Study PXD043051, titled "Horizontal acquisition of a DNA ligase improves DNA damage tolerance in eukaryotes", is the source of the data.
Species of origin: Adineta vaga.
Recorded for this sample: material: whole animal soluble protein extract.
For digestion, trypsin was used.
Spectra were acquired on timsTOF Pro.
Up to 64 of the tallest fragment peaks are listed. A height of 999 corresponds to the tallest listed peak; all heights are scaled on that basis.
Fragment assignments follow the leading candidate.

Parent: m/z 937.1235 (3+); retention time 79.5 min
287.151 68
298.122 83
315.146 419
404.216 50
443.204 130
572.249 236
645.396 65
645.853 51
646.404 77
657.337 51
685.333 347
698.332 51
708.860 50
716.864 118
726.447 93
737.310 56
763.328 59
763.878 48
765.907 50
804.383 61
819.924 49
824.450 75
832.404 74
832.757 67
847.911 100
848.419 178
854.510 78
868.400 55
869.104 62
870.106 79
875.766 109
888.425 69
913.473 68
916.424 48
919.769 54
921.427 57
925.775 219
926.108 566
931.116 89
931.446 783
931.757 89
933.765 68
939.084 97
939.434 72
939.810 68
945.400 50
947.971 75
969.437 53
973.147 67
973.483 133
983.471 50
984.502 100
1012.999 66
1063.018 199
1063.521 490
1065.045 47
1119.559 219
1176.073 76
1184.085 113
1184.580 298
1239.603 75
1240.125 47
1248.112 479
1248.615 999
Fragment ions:
m/z 404.216: y3
m/z 645.396: y5
m/z 716.864: y12^2
m/z 847.911: y14^2
m/z 947.971: y16^2
m/z 1063.018: y18^2
m/z 1119.559: y19^2
m/z 1184.085: y20^2
m/z 1248.112: y21^2
m/z 315.146: b2
m/z 443.204: b3
m/z 572.249: b4
m/z 685.333: b5
m/z 973.483: y8-17
m/z 657.337: y11-18^2
m/z 1239.603: y21-17^2
m/z 298.122: b2-17
m/z 287.151: a2
m/z 931.116: p-18^3
m/z 931.446: p-17^3
m/z 848.419: y14^2 isotope
m/z 1063.521: y18^2 isotope
m/z 1184.580: y20^2 isotope
m/z 1248.615: y21^2 isotope
Leading candidate: WQQEITETVFDTVNQETDKIEQK
Assignment confidence: 90%
PTMs: none
Chemical formula: C122H189N31O45
Bonds covered: 9 of 22
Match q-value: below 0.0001
Residues the ladder does not order: W1-Q2, T6-E7, T8-V9, F10-D11, T12-D18, K19-I20, E21-K23